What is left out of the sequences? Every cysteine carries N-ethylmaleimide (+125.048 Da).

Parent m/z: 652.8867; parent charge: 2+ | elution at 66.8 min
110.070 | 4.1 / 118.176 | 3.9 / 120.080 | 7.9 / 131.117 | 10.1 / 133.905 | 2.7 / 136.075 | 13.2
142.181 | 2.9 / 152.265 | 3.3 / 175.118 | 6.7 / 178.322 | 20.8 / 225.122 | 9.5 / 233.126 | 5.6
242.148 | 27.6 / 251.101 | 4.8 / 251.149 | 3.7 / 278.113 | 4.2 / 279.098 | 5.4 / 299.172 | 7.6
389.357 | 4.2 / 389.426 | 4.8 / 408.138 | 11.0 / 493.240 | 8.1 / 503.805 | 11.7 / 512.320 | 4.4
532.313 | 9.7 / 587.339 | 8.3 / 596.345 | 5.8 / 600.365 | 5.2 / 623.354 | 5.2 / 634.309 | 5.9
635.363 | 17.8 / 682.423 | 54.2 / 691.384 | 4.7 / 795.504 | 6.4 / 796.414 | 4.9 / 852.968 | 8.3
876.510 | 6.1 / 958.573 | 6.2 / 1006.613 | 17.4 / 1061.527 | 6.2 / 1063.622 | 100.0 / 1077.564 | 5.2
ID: LQGPNLPRPLLS (near certain)
Chemical formula: C59H101N17O16 | Precursor error: -1.8 ppm | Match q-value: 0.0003 | From protein: RHTO0S07e03070g1_1 (FGENESH: predicted gene_7.72, A0A061B724) | Measured neutral mass: 1303.759 Da
Annotation: 1063.622: y10; 682.423: y6; 242.148: b2; 1006.613: y9; 503.805: y9 2+; 532.313: y10 2+; 225.122: b2-NH3; 587.339: y11-H2O 2+; 493.240: b5-NH3; 299.172: b3; 795.504: y7; 876.510: b8; 596.345: y11 2+; 600.365: b11 2+; 623.354: b6

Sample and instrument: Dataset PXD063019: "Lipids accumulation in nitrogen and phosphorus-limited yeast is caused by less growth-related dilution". The study's record names Yarrowia lipolytica and Rhodotorula toruloides. Experimental condition: strain: IFO0880; material: cells; method: label-free data-dependent acquisition, Orbitrap Fusion Lumos. The digestion used trypsin. Fragmentation = HCD.